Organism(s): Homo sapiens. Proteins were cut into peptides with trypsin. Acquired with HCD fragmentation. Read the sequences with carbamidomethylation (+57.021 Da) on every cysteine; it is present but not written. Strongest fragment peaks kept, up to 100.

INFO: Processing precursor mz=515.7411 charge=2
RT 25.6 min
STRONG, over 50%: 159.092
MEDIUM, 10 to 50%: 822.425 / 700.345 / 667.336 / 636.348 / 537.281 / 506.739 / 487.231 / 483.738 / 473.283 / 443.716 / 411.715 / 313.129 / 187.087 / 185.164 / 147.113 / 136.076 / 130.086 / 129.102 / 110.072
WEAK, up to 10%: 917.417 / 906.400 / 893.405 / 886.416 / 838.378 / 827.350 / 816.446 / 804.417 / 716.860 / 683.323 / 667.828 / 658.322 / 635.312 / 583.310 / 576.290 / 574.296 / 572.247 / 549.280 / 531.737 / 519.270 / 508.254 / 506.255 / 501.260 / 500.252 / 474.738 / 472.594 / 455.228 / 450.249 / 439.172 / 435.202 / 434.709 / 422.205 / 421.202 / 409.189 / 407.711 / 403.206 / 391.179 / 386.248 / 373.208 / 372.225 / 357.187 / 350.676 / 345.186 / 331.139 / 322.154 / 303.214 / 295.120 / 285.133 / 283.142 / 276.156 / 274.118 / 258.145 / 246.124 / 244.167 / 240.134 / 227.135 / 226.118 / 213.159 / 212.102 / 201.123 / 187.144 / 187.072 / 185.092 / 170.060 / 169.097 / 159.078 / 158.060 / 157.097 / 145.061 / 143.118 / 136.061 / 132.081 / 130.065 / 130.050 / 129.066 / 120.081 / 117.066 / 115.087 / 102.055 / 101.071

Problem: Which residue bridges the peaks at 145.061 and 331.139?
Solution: The residue mass of tryptophan (W) is 186.079, which matches the gap of 186.078.

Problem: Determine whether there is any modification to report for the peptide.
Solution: Yes, it bears oxidation on M6.

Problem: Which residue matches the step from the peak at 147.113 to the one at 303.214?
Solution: Observed 156.101, residue mass 156.101, matched to arginine (R).

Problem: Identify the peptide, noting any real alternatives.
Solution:
1. GSWYSM[+15.9949]RK	99%

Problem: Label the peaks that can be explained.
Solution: a2 (117.07), y1-H2O (129.10), y1-NH3 (130.09), imm. Y (136.08), b2 (145.06), y1 (147.11), imm. W (159.09), int(SW-CO) (246.12), int(SW) (274.12), y2 (303.21), b3-H2O (313.13), b3 (331.14), y5++ (350.68), y3-CH4SO (386.25), y6-CH4SO++ (411.72), y6-H2O++ (434.71), y6-NH3++ (435.20), y6++ (443.72), y3 (450.25), y4-CH4SO (473.28), y7++ (487.23), precursor-H2O++ (506.74), y4-H2O (519.27), y4 (537.28), y5-CH4SO (636.35), y5-NH3 (683.32), y5 (700.35), y6-CH4SO (822.43), y6 (886.42)

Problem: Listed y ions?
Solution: y1, y2, y3, y4, y5, y6 and y7.

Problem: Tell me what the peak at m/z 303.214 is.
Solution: The annotation at m/z 303.214 is y2, which stands for the last 2 residues (RK), charge 1+.